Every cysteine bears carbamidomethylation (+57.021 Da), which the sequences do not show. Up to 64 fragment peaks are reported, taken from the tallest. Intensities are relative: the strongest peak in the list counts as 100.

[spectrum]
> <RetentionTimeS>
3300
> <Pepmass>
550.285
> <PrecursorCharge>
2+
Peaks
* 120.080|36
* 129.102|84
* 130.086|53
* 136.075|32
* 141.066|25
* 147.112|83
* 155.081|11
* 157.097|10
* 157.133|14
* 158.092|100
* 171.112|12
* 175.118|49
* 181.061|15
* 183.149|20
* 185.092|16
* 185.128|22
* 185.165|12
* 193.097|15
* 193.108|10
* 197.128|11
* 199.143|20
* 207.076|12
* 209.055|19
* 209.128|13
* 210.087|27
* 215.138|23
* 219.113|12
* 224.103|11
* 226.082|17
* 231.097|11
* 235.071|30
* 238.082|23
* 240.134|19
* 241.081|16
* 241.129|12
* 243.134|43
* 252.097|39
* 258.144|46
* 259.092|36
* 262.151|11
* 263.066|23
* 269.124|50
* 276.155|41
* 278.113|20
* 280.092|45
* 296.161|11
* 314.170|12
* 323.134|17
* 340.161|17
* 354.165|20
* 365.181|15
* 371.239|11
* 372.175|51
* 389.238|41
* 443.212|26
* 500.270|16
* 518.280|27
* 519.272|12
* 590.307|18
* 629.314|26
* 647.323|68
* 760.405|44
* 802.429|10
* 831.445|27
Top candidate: [Delta:H(2)C(2)]-NQAIEELEK
Confidence: fairly high
Modified residues: an acetaldehyde adduct on the N-terminus; Monoisotopic mass: 1098.5557 Da; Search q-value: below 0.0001; Organism: Homo sapiens; Neutral mass: 1098.555 Da
Peak identities: 147.112 = y_1; 276.155 = y_2; 389.238 = y_3; 518.280 = y_4; 647.323 = y_5; 760.405 = y_6; 831.445 = y_7; 141.066 = b_1; 269.124 = b_2; 340.161 = b_3; 129.102 = y_1-H2O; 130.086 = y_1-NH3; 258.144 = y_2-H2O; 500.270 = y_4-H2O; 629.314 = y_5-H2O; 252.097 = b_2-NH3; 323.134 = b_3-NH3; 241.129 = a_2; 296.161 = int. AIE-H2O; 314.170 = int. AIE; 354.165 = int. IEE-H2O; 372.175 = int. IEE; 443.212 = int. AIEE

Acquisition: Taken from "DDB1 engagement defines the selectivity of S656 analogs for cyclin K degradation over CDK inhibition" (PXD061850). Sample: Homo sapiens. The sample: strain: OCI-AML5; material: cells. Protein cleavage by trypsin. How were the spectra acquired? On Q Exactive HF, using HCD.